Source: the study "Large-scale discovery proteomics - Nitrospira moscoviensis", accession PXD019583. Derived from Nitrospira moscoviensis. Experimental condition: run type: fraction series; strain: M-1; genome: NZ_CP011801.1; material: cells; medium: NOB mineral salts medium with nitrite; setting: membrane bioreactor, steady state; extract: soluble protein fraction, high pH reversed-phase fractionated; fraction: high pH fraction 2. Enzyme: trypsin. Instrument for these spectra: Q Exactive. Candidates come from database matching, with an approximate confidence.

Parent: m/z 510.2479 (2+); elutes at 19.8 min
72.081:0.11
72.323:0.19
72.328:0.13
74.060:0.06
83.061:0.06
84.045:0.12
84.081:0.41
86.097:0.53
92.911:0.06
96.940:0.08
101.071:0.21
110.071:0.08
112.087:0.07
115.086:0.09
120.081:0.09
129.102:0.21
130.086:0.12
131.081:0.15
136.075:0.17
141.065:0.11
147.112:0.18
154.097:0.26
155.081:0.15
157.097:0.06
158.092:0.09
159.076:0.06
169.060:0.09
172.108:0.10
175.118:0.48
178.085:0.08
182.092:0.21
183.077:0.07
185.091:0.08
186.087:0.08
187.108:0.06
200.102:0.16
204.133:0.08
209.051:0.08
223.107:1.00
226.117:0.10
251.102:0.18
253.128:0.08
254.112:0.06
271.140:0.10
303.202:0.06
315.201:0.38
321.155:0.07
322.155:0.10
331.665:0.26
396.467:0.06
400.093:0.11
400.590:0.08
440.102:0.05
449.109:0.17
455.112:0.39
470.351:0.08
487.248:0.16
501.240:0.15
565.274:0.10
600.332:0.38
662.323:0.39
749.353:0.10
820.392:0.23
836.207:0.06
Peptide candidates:
1. QAASPGAFDR [99%]
Molecular formula: C43H66N14O15
Monoisotopic mass: 1018.4832 Da
Explained intensity: 31%
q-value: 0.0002
Protein: 16S rRNA (cytosine(967)-C(5))-methyltransferase (rsmB, A0A0K2G746)
Measured neutral mass: 1018.481 Da
Marked peaks: {"175.118": "y(1)", "662.323": "y(6)", "331.665": "y(6)²⁺", "820.392": "y(8)", "182.092": "b(2)-H2O", "101.071": "a(1)", "200.102": "b(2)", "501.240": "prec-H2O²⁺", "84.045": "immonium Q-NH3", "565.274": "y(5)", "226.117": "internal PGA", "172.108": "a(2)", "271.140": "b(3)", "749.353": "y(7)", "120.081": "immonium F", "158.092": "y(1)-NH3", "253.128": "b(3)-H2O", "112.087": "immonium R-NH3", "183.077": "b(2)-NH3", "254.112": "b(3)-NH3"}